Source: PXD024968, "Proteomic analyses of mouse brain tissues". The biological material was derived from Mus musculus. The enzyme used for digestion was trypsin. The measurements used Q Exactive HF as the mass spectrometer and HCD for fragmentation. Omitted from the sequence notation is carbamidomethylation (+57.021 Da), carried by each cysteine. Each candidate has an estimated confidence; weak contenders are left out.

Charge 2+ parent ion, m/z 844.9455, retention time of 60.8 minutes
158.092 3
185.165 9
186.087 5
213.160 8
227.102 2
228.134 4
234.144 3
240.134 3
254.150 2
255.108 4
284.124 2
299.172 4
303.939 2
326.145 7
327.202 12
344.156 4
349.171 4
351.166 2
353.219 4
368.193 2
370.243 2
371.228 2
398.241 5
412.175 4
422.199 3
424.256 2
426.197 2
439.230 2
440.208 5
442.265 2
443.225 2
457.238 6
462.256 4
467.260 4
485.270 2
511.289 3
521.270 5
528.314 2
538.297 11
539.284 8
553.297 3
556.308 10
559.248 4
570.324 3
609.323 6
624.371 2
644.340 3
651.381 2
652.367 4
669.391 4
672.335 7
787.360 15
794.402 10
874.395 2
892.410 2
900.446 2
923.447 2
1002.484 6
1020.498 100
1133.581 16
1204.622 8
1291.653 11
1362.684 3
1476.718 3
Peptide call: VLNASAIPEGQFIDSK
Chance of being right: 99%
Mods: none | Elemental formula: C75H121N19O25 | Calculated mass: 1687.8781 Da | Mass error: -1.0 ppm | Matched intensity: 76% | Cleavages seen: 12 of 15 | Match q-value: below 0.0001 | Neutral mass: 1687.876 Da | Residues whose order the peaks leave open: V1-L2, G10-Q11, S15-K16
Annotation: 1020.498: y9, 1133.581: y10, 327.202: b3, 538.297: b6-18, 1291.653: y12, 794.402: y7, 556.308: b6, 185.165: a2, 213.160: b2, 539.284: b6-17, 1204.622: y11, 672.335: int(PEGQFI), 609.323: y5, 1002.484: y9-18, 186.087: int(NA), 398.241: b4, 652.367: b7-17, 559.248: int(PEGQF), 299.172: int(LNA), 344.156: int(NASA), 228.134: int(LN), 669.391: b7, 349.171: y3, 462.256: y4, 467.260: b5-18, 234.144: y2, 1362.684: y13, 1476.718: y14, 158.092: int(NA-28), 651.381: b7-18, 923.447: y8, 284.124: int(PEG), 370.243: a4, 485.270: b5, 528.314: a6, 227.102: int(PE)